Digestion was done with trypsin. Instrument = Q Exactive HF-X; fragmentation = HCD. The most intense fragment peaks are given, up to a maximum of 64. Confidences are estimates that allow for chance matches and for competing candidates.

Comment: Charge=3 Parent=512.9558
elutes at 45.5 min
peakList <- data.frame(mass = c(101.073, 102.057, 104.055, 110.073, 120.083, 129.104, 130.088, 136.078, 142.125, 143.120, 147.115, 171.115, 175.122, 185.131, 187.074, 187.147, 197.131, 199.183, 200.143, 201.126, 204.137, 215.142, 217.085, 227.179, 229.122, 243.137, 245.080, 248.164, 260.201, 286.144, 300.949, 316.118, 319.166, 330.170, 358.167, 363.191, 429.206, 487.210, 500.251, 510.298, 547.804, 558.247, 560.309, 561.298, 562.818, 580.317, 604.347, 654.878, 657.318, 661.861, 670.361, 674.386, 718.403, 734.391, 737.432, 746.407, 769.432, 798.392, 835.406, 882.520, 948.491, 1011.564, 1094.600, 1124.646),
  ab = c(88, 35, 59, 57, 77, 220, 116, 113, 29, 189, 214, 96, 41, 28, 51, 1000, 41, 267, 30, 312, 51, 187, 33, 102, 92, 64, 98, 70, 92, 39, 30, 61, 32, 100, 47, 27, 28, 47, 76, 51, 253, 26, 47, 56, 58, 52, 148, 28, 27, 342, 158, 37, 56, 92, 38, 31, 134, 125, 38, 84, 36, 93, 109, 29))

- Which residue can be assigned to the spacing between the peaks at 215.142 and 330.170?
  It works out to 115.028, which fits aspartate (D) (residue mass 115.027).

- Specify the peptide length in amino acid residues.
  14 residues long.

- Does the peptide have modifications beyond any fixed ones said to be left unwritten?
  Nope.

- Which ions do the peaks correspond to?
  129.104 [y1-H2O], 130.088 [y1-NH3], 136.078 [Y immonium], 147.115 [y1], 187.147 [a2], 197.131 [b2-H2O], 201.126 [internal LS], 215.142 [b2], 229.122 [internal LD], 260.201 [y2], 330.170 [b3], 510.298 [y4], 547.804 [y10++], 604.347 [y11++], 661.861 [y12++], 718.403 [y13++], 737.432 [y6], 1094.600 [y10]

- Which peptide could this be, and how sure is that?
  #1 TLDIGGDKNLSYLK - 99%
Further peaks fit a co-eluting peptide: VADEIEIVGIHDTK/3 at m/z 513.61, with 171.115 [b2], 248.164 [y2], 286.144 [b3], 363.191 [y3], 500.251 [y4], 657.318 [b6], 670.361 [y6], 769.432 [y7], 882.520 [y8], 1011.564 [y9], 1124.646 [y10]